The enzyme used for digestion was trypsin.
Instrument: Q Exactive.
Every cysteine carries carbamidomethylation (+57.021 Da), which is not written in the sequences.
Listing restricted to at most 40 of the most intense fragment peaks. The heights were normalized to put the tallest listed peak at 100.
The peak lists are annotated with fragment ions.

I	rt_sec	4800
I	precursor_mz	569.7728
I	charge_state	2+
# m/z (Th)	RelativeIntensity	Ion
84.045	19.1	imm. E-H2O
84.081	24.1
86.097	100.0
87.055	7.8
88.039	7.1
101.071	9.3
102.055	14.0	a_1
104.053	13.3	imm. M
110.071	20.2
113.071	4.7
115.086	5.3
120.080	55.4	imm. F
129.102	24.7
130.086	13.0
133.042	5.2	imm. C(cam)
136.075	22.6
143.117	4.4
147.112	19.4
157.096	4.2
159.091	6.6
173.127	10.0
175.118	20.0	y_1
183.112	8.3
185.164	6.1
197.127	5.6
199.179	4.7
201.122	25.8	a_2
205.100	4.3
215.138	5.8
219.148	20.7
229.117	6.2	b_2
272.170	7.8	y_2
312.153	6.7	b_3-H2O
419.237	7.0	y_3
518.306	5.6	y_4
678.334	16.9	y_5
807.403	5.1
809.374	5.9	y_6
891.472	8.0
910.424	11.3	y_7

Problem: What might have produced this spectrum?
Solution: EVTMCVFPR, 99%

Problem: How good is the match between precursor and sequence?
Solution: Referenced to the computed m/z of 569.7728, the error is 0.0 ppm.